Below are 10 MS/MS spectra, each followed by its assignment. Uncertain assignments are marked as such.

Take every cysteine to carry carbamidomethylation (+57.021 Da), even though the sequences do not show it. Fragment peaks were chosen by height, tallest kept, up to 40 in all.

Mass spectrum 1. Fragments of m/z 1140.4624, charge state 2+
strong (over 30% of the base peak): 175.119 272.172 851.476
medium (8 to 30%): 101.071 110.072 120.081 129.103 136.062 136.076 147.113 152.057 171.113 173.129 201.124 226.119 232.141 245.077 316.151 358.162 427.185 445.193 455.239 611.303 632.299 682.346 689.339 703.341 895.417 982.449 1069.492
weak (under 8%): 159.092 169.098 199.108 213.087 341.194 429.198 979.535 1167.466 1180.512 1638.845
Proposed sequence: no reliable match

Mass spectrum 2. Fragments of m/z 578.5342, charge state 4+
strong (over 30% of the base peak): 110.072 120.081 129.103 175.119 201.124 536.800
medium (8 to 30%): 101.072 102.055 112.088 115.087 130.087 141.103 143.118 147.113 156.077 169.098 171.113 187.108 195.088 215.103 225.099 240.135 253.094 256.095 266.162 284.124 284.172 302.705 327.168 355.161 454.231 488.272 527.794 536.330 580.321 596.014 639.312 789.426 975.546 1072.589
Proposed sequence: no confident match

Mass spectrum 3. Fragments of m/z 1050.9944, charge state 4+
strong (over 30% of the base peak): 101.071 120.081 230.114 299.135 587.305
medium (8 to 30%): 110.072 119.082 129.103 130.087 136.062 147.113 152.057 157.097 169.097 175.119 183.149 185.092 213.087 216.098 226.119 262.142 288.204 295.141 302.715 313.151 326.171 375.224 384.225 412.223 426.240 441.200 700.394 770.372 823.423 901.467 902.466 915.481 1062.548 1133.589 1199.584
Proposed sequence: unassigned

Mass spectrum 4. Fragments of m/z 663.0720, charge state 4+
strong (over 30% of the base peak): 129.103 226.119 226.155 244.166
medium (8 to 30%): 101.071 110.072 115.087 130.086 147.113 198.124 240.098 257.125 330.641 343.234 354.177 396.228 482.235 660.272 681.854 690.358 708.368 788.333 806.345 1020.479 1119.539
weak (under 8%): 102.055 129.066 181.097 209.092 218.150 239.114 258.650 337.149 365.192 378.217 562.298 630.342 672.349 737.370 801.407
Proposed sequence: not identified

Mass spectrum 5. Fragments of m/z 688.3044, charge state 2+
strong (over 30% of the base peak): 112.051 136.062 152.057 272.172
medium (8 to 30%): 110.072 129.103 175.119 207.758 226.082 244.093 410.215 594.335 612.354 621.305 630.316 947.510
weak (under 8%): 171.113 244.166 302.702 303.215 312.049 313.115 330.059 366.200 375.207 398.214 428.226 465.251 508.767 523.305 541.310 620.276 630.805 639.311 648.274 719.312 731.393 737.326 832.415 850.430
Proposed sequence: ENSPTHALSS[Phospho]PR
Match probability: 0.90
Alternatives: ENSPTHALS[Phospho]SPR - 0.05
The fragments leave the site open.
Modifications: phosphorylation on S10
Formula: C53H87N18O23P
Bond coverage: 4 of 11
Residues whose order the peaks leave open: E1-N2, S3-A7, L8-S10
Marked peaks for the leading candidate:
y2 272.172
y1 175.119
H immonium 110.072
b2-H2O 226.082
y6-H3PO4 612.354
b2 244.093
y9-H3PO4 947.510
b3-H2O 313.115
b6-H2O 648.274
y5-H3PO4 541.310
b8-H2O 832.415
y7-H3PO4++ 375.207
b7 737.326
b7-H2O 719.312
y4-H3PO4 428.226

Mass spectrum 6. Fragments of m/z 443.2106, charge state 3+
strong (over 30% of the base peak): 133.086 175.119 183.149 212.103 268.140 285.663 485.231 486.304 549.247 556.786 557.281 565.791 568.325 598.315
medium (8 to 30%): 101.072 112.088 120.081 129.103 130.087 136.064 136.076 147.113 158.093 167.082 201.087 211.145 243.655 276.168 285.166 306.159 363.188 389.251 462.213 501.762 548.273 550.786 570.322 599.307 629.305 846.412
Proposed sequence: VQRPSLSS[Phospho]SMR
Match probability: 0.55
Alternatives: VQRPSLSSS[Phospho]MR - 0.30; VQRPSLS[Phospho]SSMR - 0.10
The fragments leave the site open.
Marked peaks for the leading candidate:
y1 175.119
y10-H3PO4++ 565.791
y5-H3PO4 549.247
b5 568.325
y9-H3PO4++ 501.762
y2 306.159
y1-NH3 158.093
R-NH3 immonium 112.088
Q immonium 101.072
y8-H3PO4 846.412
y4-H3PO4 462.213

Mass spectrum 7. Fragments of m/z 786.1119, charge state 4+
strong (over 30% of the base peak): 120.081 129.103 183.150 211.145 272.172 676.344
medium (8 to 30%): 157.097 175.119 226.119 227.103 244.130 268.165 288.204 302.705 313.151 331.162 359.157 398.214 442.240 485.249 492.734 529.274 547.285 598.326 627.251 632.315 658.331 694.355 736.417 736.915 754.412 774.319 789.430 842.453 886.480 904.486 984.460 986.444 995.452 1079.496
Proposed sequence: unidentified

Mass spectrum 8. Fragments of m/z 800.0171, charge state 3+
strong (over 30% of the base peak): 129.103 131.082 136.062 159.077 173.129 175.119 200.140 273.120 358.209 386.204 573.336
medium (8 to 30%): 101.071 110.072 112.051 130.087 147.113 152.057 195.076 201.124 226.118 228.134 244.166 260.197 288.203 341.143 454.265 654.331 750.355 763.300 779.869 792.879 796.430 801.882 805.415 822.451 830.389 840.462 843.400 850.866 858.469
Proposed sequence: unassigned

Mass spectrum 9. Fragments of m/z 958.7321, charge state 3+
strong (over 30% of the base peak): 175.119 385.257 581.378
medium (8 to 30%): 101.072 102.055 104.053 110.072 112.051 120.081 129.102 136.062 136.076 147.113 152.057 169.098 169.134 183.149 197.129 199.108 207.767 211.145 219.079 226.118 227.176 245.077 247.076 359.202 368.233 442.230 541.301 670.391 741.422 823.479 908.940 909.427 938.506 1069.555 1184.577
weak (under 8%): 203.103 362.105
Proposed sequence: no peptide assigned

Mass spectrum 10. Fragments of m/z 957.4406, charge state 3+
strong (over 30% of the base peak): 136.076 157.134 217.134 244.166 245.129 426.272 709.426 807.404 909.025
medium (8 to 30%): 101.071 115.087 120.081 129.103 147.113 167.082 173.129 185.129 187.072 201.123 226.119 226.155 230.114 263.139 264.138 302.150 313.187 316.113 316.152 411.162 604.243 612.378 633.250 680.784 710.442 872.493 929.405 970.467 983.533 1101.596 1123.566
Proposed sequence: no peptide assigned

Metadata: Source species: Neurospora crassa. Measured on Q Exactive.